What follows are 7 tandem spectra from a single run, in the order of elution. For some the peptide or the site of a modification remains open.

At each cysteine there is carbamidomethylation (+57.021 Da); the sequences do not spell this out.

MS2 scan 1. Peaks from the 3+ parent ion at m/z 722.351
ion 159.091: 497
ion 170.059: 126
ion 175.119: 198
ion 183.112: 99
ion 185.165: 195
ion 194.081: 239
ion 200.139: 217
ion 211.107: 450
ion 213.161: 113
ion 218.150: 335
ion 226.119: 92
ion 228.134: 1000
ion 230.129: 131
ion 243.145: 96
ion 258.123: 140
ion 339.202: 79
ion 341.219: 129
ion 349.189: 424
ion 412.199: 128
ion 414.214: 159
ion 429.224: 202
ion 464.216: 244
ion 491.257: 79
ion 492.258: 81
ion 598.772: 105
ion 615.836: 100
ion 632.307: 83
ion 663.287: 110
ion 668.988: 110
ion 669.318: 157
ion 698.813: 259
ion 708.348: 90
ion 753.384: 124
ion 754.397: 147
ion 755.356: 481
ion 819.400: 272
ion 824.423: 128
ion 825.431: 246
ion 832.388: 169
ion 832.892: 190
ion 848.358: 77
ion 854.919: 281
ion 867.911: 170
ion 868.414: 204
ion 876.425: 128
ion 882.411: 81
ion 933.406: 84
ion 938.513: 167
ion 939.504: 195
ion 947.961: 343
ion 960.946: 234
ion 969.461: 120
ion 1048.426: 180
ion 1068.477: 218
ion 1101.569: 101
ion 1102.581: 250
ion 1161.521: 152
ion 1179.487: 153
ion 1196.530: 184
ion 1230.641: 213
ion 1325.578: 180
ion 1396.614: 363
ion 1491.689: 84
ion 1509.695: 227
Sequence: VQWAK(+43.01)LAEQGERFDDMAK (0.90)
What each peak is:
ion 159.091: 497 [Imm-W]
ion 170.059: 126 [?]
ion 175.119: 198 [?]
ion 183.112: 99 [?]
ion 185.165: 195 [?]
ion 194.081: 239 [?]
ion 200.139: 217 [a2]
ion 211.107: 450 [b2-NH3]
ion 213.161: 113 [?]
ion 218.150: 335 [y2]
ion 226.119: 92 [?]
ion 228.134: 1000 [b2]
ion 230.129: 131 [int WA-CO]
ion 243.145: 96 [int AK(+43.01)]
ion 258.123: 140 [int WA]
ion 339.202: 79 [?]
ion 341.219: 129 [?]
ion 349.189: 424 [y3]
ion 412.199: 128 [?]
ion 414.214: 159 [b3]
ion 429.224: 202 [int WAK(+43.01)]
ion 464.216: 244 [y4]
ion 491.257: 79 [?]
ion 492.258: 81 [?]
ion 598.772: 105 [y10++]
ion 615.836: 100 [?]
ion 632.307: 83 [?]
ion 663.287: 110 [y11++]
ion 668.988: 110 [?]
ion 669.318: 157 [?]
ion 698.813: 259 [y12++]
ion 708.348: 90 [?]
ion 753.384: 124 [?]
ion 754.397: 147 [?]
ion 755.356: 481 [y13++]
ion 819.400: 272 [?]
ion 824.423: 128 [?]
ion 825.431: 246 [?]
ion 832.388: 169 [y14-NH3++]
ion 832.892: 190 [y14-NH3++ isotope]
ion 848.358: 77 [?]
ion 854.919: 281 [?]
ion 867.911: 170 [y15-NH3++]
ion 868.414: 204 [y15-NH3++ isotope]
ion 876.425: 128 [y15++]
ion 882.411: 81 [y7]
ion 933.406: 84 [?]
ion 938.513: 167 [?]
ion 939.504: 195 [?]
ion 947.961: 343 [?]
ion 960.946: 234 [y16-NH3++]
ion 969.461: 120 [y16++]
ion 1048.426: 180 [?]
ion 1068.477: 218 [y9]
ion 1101.569: 101 [?]
ion 1102.581: 250 [?]
ion 1161.521: 152 [?]
ion 1179.487: 153 [?]
ion 1196.530: 184 [y10]
ion 1230.641: 213 [?]
ion 1325.578: 180 [y11]
ion 1396.614: 363 [y12]
ion 1491.689: 84 [y13-H2O]
ion 1509.695: 227 [y13]

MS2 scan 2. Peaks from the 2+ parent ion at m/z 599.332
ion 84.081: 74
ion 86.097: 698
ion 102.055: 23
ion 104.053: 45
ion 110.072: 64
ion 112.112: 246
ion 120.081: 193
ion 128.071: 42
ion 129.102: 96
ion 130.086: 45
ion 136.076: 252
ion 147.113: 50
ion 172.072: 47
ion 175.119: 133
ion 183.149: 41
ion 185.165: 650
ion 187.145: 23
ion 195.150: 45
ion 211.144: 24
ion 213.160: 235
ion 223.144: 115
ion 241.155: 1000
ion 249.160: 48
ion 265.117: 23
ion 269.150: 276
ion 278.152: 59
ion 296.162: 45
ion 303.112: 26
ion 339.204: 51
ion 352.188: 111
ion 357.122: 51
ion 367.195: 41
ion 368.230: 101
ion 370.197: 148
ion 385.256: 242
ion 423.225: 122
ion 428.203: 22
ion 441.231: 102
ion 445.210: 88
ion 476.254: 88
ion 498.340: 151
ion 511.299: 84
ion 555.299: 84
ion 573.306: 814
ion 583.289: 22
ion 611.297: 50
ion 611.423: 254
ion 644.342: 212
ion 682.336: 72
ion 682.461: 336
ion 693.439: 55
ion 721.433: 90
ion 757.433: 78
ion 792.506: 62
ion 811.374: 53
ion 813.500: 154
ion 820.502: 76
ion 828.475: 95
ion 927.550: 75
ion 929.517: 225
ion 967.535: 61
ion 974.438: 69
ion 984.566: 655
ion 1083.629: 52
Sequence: (+26.02)-EITALAPPTMK (0.85)
What each peak is:
ion 84.081: 74 [Imm-K-NH3]
ion 86.097: 698 [Imm-L/I]
ion 102.055: 23 [Imm-E]
ion 104.053: 45 [Imm-M]
ion 110.072: 64 [?]
ion 112.112: 246 [?]
ion 120.081: 193 [?]
ion 128.071: 42 [a1]
ion 129.102: 96 [y1-H2O]
ion 130.086: 45 [y1-NH3]
ion 136.076: 252 [?]
ion 147.113: 50 [y1]
ion 172.072: 47 [?]
ion 175.119: 133 [?]
ion 183.149: 41 [?]
ion 185.165: 650 [?]
ion 187.145: 23 [?]
ion 195.150: 45 [?]
ion 211.144: 24 [?]
ion 213.160: 235 [?]
ion 223.144: 115 [?]
ion 241.155: 1000 [a2]
ion 249.160: 48 [?]
ion 265.117: 23 [?]
ion 269.150: 276 [b2]
ion 278.152: 59 [y2]
ion 296.162: 45 [int PPT]
ion 303.112: 26 [?]
ion 339.204: 51 [?]
ion 352.188: 111 [b3-H2O]
ion 357.122: 51 [?]
ion 367.195: 41 [int APPT]
ion 368.230: 101 [?]
ion 370.197: 148 [b3]
ion 385.256: 242 [?]
ion 423.225: 122 [b4-H2O]
ion 428.203: 22 [?]
ion 441.231: 102 [b4]
ion 445.210: 88 [?]
ion 476.254: 88 [y4]
ion 498.340: 151 [?]
ion 511.299: 84 [?]
ion 555.299: 84 [y5-H2O]
ion 573.306: 814 [y5]
ion 583.289: 22 [?]
ion 611.297: 50 [?]
ion 611.423: 254 [?]
ion 644.342: 212 [y6]
ion 682.336: 72 [?]
ion 682.461: 336 [?]
ion 693.439: 55 [?]
ion 721.433: 90 [?]
ion 757.433: 78 [y7]
ion 792.506: 62 [?]
ion 811.374: 53 [?]
ion 813.500: 154 [?]
ion 820.502: 76 [?]
ion 828.475: 95 [y8]
ion 927.550: 75 [?]
ion 929.517: 225 [y9]
ion 967.535: 61 [?]
ion 974.438: 69 [?]
ion 984.566: 655 [?]
ion 1083.629: 52 [?]

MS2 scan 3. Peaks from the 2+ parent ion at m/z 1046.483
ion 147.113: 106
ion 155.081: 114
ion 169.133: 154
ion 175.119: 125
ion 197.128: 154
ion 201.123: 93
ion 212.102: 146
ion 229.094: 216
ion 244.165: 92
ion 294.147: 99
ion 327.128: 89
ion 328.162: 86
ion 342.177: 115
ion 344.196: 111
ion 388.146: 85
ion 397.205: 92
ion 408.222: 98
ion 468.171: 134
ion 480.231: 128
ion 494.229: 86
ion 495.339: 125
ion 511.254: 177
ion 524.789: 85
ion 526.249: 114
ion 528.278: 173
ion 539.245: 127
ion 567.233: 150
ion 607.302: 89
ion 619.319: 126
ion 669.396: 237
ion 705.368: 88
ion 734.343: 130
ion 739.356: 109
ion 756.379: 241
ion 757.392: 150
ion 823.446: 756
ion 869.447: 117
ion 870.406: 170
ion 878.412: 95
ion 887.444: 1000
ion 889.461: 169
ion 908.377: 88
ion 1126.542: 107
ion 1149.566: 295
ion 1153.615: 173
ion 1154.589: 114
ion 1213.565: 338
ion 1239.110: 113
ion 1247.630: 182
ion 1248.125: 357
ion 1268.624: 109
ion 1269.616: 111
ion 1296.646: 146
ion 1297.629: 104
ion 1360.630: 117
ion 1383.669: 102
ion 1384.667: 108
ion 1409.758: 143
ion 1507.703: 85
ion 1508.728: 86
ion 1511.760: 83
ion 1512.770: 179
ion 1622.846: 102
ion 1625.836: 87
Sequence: GTDNPVFFPNDPPNVWM(+15.99)K at M+1 (0.90)
What each peak is:
ion 147.113: 106 [y1]
ion 155.081: 114 [?]
ion 169.133: 154 [?]
ion 175.119: 125 [?]
ion 197.128: 154 [?]
ion 201.123: 93 [?]
ion 212.102: 146 [?]
ion 229.094: 216 [?]
ion 244.165: 92 [?]
ion 294.147: 99 [y2]
ion 327.128: 89 [int DNP]
ion 328.162: 86 [?]
ion 342.177: 115 [?]
ion 344.196: 111 [int PVF]
ion 388.146: 85 [b4]
ion 397.205: 92 [?]
ion 408.222: 98 [int PPNV]
ion 468.171: 134 [b5-NH3]
ion 480.231: 128 [y3]
ion 494.229: 86 [?]
ion 495.339: 125 [?]
ion 511.254: 177 [?]
ion 524.789: 85 [?]
ion 526.249: 114 [?]
ion 528.278: 173 [?]
ion 539.245: 127 [?]
ion 567.233: 150 [?]
ion 607.302: 89 [?]
ion 619.319: 126 [?]
ion 669.396: 237 [?]
ion 705.368: 88 [?]
ion 734.343: 130 [?]
ion 739.356: 109 [?]
ion 756.379: 241 [?]
ion 757.392: 150 [?]
ion 823.446: 756 [y7-CH4SO]
ion 869.447: 117 [?]
ion 870.406: 170 [?]
ion 878.412: 95 [?]
ion 887.444: 1000 [y7]
ion 889.461: 169 [?]
ion 908.377: 88 [?]
ion 1126.542: 107 [?]
ion 1149.566: 295 [y10-CH4SO]
ion 1153.615: 173 [?]
ion 1154.589: 114 [?]
ion 1213.565: 338 [y10]
ion 1239.110: 113 [?]
ion 1247.630: 182 [?]
ion 1248.125: 357 [?]
ion 1268.624: 109 [?]
ion 1269.616: 111 [?]
ion 1296.646: 146 [?]
ion 1297.629: 104 [?]
ion 1360.630: 117 [y11]
ion 1383.669: 102 [?]
ion 1384.667: 108 [?]
ion 1409.758: 143 [?]
ion 1507.703: 85 [y12]
ion 1508.728: 86 [?]
ion 1511.760: 83 [?]
ion 1512.770: 179 [?]
ion 1622.846: 102 [?]
ion 1625.836: 87 [?]

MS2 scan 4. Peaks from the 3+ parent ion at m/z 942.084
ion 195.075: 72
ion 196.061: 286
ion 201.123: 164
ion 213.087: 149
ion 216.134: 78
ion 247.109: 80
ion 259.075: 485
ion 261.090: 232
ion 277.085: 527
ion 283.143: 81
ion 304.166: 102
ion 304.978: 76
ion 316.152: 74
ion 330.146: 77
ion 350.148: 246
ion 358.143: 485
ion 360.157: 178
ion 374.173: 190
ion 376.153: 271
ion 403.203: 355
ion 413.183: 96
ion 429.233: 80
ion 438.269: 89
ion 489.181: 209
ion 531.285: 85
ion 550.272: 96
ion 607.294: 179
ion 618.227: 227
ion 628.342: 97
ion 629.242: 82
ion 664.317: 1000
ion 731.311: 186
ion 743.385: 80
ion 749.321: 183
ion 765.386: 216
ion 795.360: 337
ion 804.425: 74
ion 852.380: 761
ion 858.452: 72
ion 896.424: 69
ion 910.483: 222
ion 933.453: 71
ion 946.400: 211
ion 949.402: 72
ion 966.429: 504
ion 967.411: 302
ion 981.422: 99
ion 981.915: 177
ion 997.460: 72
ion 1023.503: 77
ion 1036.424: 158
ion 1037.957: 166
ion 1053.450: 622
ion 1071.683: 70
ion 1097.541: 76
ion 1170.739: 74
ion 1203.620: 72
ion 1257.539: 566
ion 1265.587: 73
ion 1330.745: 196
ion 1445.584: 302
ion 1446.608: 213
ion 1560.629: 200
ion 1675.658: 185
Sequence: EM(+15.99)VMELLASKDDGMGFSNGMGGFGGGGR at M+1 (0.99)
What each peak is:
ion 195.075: 72 [?]
ion 196.061: 286 [?]
ion 201.123: 164 [?]
ion 213.087: 149 [b2-CH4SO]
ion 216.134: 78 [int SK]
ion 247.109: 80 [int M(+15.99)V]
ion 259.075: 485 [b2-H2O]
ion 261.090: 232 [int ME]
ion 277.085: 527 [b2]
ion 283.143: 81 [?]
ion 304.166: 102 [?]
ion 304.978: 76 [?]
ion 316.152: 74 [?]
ion 330.146: 77 [?]
ion 350.148: 246 [?]
ion 358.143: 485 [b3-H2O]
ion 360.157: 178 [int VME]
ion 374.173: 190 [int MEL]
ion 376.153: 271 [b3]
ion 403.203: 355 [y5]
ion 413.183: 96 [?]
ion 429.233: 80 [?]
ion 438.269: 89 [?]
ion 489.181: 209 [b4-H2O]
ion 531.285: 85 [?]
ion 550.272: 96 [y6]
ion 607.294: 179 [y7]
ion 618.227: 227 [b5-H2O]
ion 628.342: 97 [?]
ion 629.242: 82 [?]
ion 664.317: 1000 [y8]
ion 731.311: 186 [b6-H2O]
ion 743.385: 80 [?]
ion 749.321: 183 [b6]
ion 765.386: 216 [?]
ion 795.360: 337 [y9]
ion 804.425: 74 [?]
ion 852.380: 761 [y10]
ion 858.452: 72 [?]
ion 896.424: 69 [?]
ion 910.483: 222 [?]
ion 933.453: 71 [b8]
ion 946.400: 211 [?]
ion 949.402: 72 [y11-NH3]
ion 966.429: 504 [y11]
ion 967.411: 302 [?]
ion 981.422: 99 [y21++]
ion 981.915: 177 [y21++ isotope]
ion 997.460: 72 [?]
ion 1023.503: 77 [?]
ion 1036.424: 158 [y12-NH3]
ion 1037.957: 166 [y22++]
ion 1053.450: 622 [y12]
ion 1071.683: 70 [?]
ion 1097.541: 76 [?]
ion 1170.739: 74 [?]
ion 1203.620: 72 [?]
ion 1257.539: 566 [y14]
ion 1265.587: 73 [?]
ion 1330.745: 196 [?]
ion 1445.584: 302 [y16]
ion 1446.608: 213 [?]
ion 1560.629: 200 [y17]
ion 1675.658: 185 [y18]

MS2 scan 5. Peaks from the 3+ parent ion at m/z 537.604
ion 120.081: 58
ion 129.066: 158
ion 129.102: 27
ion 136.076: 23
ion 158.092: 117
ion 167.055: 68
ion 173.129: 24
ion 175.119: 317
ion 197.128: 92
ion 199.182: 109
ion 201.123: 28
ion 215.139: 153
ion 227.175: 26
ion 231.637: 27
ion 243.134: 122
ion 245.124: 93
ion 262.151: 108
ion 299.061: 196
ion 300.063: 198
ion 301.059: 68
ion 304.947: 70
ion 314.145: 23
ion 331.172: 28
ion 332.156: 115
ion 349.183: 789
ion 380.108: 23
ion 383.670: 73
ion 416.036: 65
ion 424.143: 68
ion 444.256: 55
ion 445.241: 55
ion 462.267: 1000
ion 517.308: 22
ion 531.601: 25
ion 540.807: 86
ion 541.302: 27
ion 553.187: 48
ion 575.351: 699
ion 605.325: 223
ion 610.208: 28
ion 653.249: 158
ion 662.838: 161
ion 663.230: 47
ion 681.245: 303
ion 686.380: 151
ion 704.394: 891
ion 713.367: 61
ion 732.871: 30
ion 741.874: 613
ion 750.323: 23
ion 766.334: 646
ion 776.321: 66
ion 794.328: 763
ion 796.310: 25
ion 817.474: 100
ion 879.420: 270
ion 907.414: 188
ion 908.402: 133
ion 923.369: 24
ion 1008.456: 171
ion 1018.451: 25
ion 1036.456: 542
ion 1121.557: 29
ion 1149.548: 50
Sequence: GAGTDEGALIEILSSR, carrying a sodium ion in place of a proton (+21.982 Da) at an undetermined site (0.90)
What each peak is:
ion 120.081: 58 [?]
ion 129.066: 158 [b2]
ion 129.102: 27 [?]
ion 136.076: 23 [?]
ion 158.092: 117 [a3]
ion 167.055: 68 [?]
ion 173.129: 24 [int LS-CO]
ion 175.119: 317 [y1]
ion 197.128: 92 [?]
ion 199.182: 109 [int LI-CO]
ion 201.123: 28 [int LS]
ion 215.139: 153 [int IE-CO]
ion 227.175: 26 [int LI]
ion 231.637: 27 [y4++]
ion 243.134: 122 [int IE]
ion 245.124: 93 [y2-NH3]
ion 262.151: 108 [y2]
ion 299.061: 196 [?]
ion 300.063: 198 [?]
ion 301.059: 68 [?]
ion 304.947: 70 [?]
ion 314.145: 23 [?]
ion 331.172: 28 [y3-H2O]
ion 332.156: 115 [y3-NH3]
ion 349.183: 789 [y3]
ion 380.108: 23 [?]
ion 383.670: 73 [?]
ion 416.036: 65 [?]
ion 424.143: 68 [?]
ion 444.256: 55 [y4-H2O]
ion 445.241: 55 [y4-NH3]
ion 462.267: 1000 [y4]
ion 517.308: 22 [?]
ion 531.601: 25 [precursor-H2O+++]
ion 540.807: 86 [?]
ion 541.302: 27 [?]
ion 553.187: 48 [b6]
ion 575.351: 699 [y5]
ion 605.325: 223 [y11++]
ion 610.208: 28 [b7]
ion 653.249: 158 [a8]
ion 662.838: 161 [y12++]
ion 663.230: 47 [b8-H2O]
ion 681.245: 303 [b8]
ion 686.380: 151 [y6-H2O]
ion 704.394: 891 [y6]
ion 713.367: 61 [y13++]
ion 732.871: 30 [y14-H2O++]
ion 741.874: 613 [y14++]
ion 750.323: 23 [?]
ion 766.334: 646 [a9]
ion 776.321: 66 [b9-H2O]
ion 794.328: 763 [b9]
ion 796.310: 25 [?]
ion 817.474: 100 [y7]
ion 879.420: 270 [a10]
ion 907.414: 188 [b10]
ion 908.402: 133 [?]
ion 923.369: 24 [?]
ion 1008.456: 171 [a11]
ion 1018.451: 25 [b11-H2O]
ion 1036.456: 542 [b11]
ion 1121.557: 29 [?]
ion 1149.548: 50 [b12]

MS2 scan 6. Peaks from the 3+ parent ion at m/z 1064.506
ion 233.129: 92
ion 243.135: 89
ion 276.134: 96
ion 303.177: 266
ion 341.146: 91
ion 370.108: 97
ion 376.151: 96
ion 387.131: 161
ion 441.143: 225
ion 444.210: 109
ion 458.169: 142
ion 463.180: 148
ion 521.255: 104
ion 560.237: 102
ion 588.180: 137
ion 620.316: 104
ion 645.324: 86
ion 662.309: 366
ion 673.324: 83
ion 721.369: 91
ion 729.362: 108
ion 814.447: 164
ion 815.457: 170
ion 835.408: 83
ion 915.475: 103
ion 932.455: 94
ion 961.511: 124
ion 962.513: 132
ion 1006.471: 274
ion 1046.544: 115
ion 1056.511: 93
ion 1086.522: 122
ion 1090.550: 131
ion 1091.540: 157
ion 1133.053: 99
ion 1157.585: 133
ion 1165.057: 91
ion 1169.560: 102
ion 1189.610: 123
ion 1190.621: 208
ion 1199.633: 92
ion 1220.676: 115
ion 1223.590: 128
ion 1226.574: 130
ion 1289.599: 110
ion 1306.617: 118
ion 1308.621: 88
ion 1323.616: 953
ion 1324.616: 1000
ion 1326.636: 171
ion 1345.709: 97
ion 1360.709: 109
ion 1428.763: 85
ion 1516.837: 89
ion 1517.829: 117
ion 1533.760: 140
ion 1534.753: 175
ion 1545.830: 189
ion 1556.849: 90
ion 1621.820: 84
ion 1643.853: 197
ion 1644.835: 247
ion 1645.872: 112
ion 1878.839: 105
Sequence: WVDTQVVFAM(+15.99)PYDSPIPGYGNNTVNTMR at M+3 (0.90)
What each peak is:
ion 233.129: 92 [?]
ion 243.135: 89 [?]
ion 276.134: 96 [?]
ion 303.177: 266 [?]
ion 341.146: 91 [?]
ion 370.108: 97 [?]
ion 376.151: 96 [int PYD]
ion 387.131: 161 [?]
ion 441.143: 225 [?]
ion 444.210: 109 [int VDTQ]
ion 458.169: 142 [?]
ion 463.180: 148 [?]
ion 521.255: 104 [y4]
ion 560.237: 102 [int PYDSP]
ion 588.180: 137 [?]
ion 620.316: 104 [y5]
ion 645.324: 86 [?]
ion 662.309: 366 [y12++]
ion 673.324: 83 [int PYDSPI]
ion 721.369: 91 [y6]
ion 729.362: 108 [b6]
ion 814.447: 164 [?]
ion 815.457: 170 [?]
ion 835.408: 83 [y7]
ion 915.475: 103 [?]
ion 932.455: 94 [?]
ion 961.511: 124 [?]
ion 962.513: 132 [?]
ion 1006.471: 274 [y9]
ion 1046.544: 115 [b9]
ion 1056.511: 93 [?]
ion 1086.522: 122 [?]
ion 1090.550: 131 [?]
ion 1091.540: 157 [?]
ion 1133.053: 99 [?]
ion 1157.585: 133 [?]
ion 1165.057: 91 [?]
ion 1169.560: 102 [y10]
ion 1189.610: 123 [?]
ion 1190.621: 208 [?]
ion 1199.633: 92 [?]
ion 1220.676: 115 [?]
ion 1223.590: 128 [?]
ion 1226.574: 130 [y11]
ion 1289.599: 110 [?]
ion 1306.617: 118 [y12-NH3]
ion 1308.621: 88 [?]
ion 1323.616: 953 [y12]
ion 1324.616: 1000 [y12 isotope]
ion 1326.636: 171 [?]
ion 1345.709: 97 [?]
ion 1360.709: 109 [?]
ion 1428.763: 85 [?]
ion 1516.837: 89 [?]
ion 1517.829: 117 [?]
ion 1533.760: 140 [y14]
ion 1534.753: 175 [y14 isotope]
ion 1545.830: 189 [?]
ion 1556.849: 90 [?]
ion 1621.820: 84 [?]
ion 1643.853: 197 [?]
ion 1644.835: 247 [?]
ion 1645.872: 112 [?]
ion 1878.839: 105 [?]

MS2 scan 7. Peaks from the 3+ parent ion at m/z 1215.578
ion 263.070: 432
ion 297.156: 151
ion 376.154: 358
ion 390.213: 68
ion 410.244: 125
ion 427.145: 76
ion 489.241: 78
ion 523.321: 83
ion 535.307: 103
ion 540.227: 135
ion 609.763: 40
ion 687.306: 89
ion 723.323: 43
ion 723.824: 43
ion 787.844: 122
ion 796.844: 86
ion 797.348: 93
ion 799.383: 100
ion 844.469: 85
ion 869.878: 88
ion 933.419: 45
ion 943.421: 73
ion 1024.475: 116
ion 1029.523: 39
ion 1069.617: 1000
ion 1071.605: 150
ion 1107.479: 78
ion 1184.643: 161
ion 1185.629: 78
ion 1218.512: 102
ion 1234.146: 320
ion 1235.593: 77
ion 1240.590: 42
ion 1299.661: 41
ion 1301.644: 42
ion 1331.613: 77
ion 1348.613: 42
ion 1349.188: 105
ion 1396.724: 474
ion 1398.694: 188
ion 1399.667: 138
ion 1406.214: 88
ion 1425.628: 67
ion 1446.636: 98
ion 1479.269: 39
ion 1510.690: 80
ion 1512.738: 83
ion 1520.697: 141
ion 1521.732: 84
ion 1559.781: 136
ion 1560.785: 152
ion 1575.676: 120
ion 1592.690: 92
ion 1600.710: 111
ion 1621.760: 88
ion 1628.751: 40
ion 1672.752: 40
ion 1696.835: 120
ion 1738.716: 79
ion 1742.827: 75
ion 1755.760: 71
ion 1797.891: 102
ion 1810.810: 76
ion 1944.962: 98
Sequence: DM(+15.99)LLDPELSSAVDIFGIHYSSTQSNMGSLQWGK at M+2 (0.60)
What each peak is:
ion 263.070: 432 [b2]
ion 297.156: 151 [?]
ion 376.154: 358 [b3]
ion 390.213: 68 [y3]
ion 410.244: 125 [?]
ion 427.145: 76 [?]
ion 489.241: 78 [b4]
ion 523.321: 83 [?]
ion 535.307: 103 [?]
ion 540.227: 135 [?]
ion 609.763: 40 [?]
ion 687.306: 89 [?]
ion 723.323: 43 [?]
ion 723.824: 43 [?]
ion 787.844: 122 [?]
ion 796.844: 86 [?]
ion 797.348: 93 [?]
ion 799.383: 100 [?]
ion 844.469: 85 [?]
ion 869.878: 88 [?]
ion 933.419: 45 [?]
ion 943.421: 73 [?]
ion 1024.475: 116 [?]
ion 1029.523: 39 [?]
ion 1069.617: 1000 [?]
ion 1071.605: 150 [?]
ion 1107.479: 78 [?]
ion 1184.643: 161 [?]
ion 1185.629: 78 [?]
ion 1218.512: 102 [?]
ion 1234.146: 320 [?]
ion 1235.593: 77 [y11]
ion 1240.590: 42 [?]
ion 1299.661: 41 [?]
ion 1301.644: 42 [?]
ion 1331.613: 77 [?]
ion 1348.613: 42 [?]
ion 1349.188: 105 [?]
ion 1396.724: 474 [?]
ion 1398.694: 188 [y26-NH3++]
ion 1399.667: 138 [?]
ion 1406.214: 88 [?]
ion 1425.628: 67 [b26-H2O++]
ion 1446.636: 98 [?]
ion 1479.269: 39 [?]
ion 1510.690: 80 [y14]
ion 1512.738: 83 [?]
ion 1520.697: 141 [?]
ion 1521.732: 84 [?]
ion 1559.781: 136 [?]
ion 1560.785: 152 [?]
ion 1575.676: 120 [?]
ion 1592.690: 92 [?]
ion 1600.710: 111 [?]
ion 1621.760: 88 [?]
ion 1628.751: 40 [?]
ion 1672.752: 40 [?]
ion 1696.835: 120 [?]
ion 1738.716: 79 [?]
ion 1742.827: 75 [?]
ion 1755.760: 71 [?]
ion 1797.891: 102 [?]
ion 1810.810: 76 [y16]
ion 1944.962: 98 [?]

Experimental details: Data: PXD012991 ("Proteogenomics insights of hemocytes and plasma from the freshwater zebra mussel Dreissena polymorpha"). This sample is of Dreissena polymorpha origin. Proteins run briefly into SDS-PAGE, excised as a single band, trypsin digested; peptides analysed by LC-MS/MS on a Q Exactive HF. The digest was prepared with trypsin.